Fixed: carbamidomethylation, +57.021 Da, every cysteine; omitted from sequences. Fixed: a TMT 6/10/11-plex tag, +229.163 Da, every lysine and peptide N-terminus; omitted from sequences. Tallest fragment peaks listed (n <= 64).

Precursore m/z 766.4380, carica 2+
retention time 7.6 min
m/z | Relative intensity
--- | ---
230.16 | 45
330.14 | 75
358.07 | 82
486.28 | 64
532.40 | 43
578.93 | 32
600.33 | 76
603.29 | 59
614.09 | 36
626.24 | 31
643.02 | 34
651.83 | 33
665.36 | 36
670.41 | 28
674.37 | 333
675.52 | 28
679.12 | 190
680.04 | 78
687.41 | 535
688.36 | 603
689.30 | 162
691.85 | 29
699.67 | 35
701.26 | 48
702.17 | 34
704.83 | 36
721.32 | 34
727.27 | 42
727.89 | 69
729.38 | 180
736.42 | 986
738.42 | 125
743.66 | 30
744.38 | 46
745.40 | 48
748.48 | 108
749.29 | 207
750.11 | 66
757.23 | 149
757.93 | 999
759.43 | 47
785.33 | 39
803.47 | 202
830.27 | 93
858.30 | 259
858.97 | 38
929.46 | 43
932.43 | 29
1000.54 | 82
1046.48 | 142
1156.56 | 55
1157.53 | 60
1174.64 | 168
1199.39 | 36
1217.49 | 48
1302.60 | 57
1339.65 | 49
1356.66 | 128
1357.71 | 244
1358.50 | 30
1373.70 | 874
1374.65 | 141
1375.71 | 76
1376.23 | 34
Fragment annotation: 532.40 (y2 +KR); 603.29 (y3 +A); 674.37 (y4 +A); 803.47 (y5 +E); 932.43 (y6 +E); 1046.48 (y7 +N); 1174.64 (y8 +Q); 358.07 (b1 +Q); 486.28 (b2 +Q); 600.33 (b3 +N); 729.38 (b4 +E); 858.30 (b5 +E); 929.46 (b6 +A); 1000.54 (b7 +A); 1357.71 (b8 +K); 1156.56 (y8-H2O); 1157.53 (y8-NH3); 1339.65 (b8-H2O); 330.14 (a1); 757.23 (precursor-H2O++); 675.52 (y4 iso1)
Interpretation: QQNEEAAKR
Confidence in the match: almost certain, 99%
Error: +6.2 ppm
Explained intensity: 27%
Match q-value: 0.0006
Protein match: Dihydrolipoyllysine-residue acetyltransferase component of pyruvate dehydrogenase complex (aceF, P06959)
Taxon: Escherichia coli
Observed mass: 1530.861 Da

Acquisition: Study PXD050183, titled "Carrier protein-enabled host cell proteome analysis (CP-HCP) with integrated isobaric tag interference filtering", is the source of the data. The sample originates from Escherichia coli. Experimental condition: strain: DH5-alpha; material: cell lysate digest; medium: LB broth. Enzyme used for proteolysis: trypsin. Fragment spectra were generated by CID and measured on Orbitrap Fusion. MS2 resolution: low (0.5 m/z tolerance).